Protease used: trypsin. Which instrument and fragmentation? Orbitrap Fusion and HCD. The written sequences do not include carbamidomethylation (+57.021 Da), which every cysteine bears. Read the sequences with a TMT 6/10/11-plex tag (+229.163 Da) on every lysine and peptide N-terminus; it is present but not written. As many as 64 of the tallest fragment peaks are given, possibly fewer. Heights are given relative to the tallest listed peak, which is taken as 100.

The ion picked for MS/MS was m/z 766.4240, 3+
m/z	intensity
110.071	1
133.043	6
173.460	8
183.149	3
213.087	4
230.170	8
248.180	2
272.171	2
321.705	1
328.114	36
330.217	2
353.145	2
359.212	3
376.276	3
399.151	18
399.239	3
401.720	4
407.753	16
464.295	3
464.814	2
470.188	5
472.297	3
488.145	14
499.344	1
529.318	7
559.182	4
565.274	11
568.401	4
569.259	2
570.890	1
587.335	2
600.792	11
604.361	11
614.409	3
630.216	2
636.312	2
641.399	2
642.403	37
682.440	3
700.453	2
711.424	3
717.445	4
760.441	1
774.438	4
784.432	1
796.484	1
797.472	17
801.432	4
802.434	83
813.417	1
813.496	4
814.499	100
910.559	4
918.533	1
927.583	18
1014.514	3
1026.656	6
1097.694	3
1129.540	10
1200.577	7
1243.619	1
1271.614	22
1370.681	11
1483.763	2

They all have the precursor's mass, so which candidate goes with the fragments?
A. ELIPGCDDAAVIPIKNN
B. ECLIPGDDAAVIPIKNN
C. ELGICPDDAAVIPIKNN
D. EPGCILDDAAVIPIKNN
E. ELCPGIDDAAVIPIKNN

C
Matched b and y ions: 17 for A, 15 for B, 19 for C, 15 for D and 16 for E.

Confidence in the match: very strong
What each peak is: 814.499 -> y5+, 802.434 -> b5+, 642.403 -> b4+, 328.114 -> PDD internal, 1271.614 -> b10+, 927.583 -> y6+, 399.151 -> PDDA internal, 797.472 -> y5-NH3+, 407.753 -> y5++, 488.145 -> CPDD internal, 604.361 -> y3+, 1370.681 -> b11+, 1129.540 -> b8+, 230.170 -> whole tag, 529.318 -> b3+, 1200.577 -> b9+, 133.043 -> immonium C(cam), 1026.656 -> y7+, 470.188 -> PDDAA internal, 774.438 -> a5+, 568.401 -> PIK internal, 717.445 -> y4+, 213.087 -> PD internal, 910.559 -> y6-NH3+, 1014.514 -> b7+, 399.239 -> y5-NH3++, 464.295 -> y6++, 472.297 -> b2+, 1097.694 -> y8+, 682.440 -> PIKN internal, 614.409 -> a4+, 359.212 -> b1+, 1483.763 -> b12+, 587.335 -> y3-NH3+, 569.259 -> PDDAAV internal, 1243.619 -> a10+